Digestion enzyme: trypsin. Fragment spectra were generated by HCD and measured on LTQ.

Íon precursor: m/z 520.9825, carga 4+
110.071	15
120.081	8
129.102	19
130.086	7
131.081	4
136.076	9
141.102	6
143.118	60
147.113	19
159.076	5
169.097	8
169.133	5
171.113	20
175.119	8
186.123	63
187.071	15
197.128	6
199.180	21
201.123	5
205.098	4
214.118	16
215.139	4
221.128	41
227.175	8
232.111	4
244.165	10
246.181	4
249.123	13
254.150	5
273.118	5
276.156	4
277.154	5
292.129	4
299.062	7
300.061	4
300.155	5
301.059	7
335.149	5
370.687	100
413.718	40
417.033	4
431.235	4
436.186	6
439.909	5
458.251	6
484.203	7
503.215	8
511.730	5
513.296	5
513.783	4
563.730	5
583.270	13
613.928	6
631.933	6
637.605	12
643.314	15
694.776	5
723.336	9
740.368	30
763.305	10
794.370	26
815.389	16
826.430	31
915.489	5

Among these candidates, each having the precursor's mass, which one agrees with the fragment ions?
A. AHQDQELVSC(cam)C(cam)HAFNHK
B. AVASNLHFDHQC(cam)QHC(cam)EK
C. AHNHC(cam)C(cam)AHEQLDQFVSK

Best fit: B

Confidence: high
Marked peaks:
- 110.071: imm. H
- 120.081: imm. F
- 129.102: y1-H2O+
- 130.086: y1-NH3+
- 143.118: a2+
- 147.113: y1+
- 171.113: b2+
- 273.118: internal ASN
- 276.156: y2+
- 436.186: y3+
- 563.730: y8++
- 613.928: y14+++
- 637.605: y15+++
- 694.776: y10++
- 763.305: y11++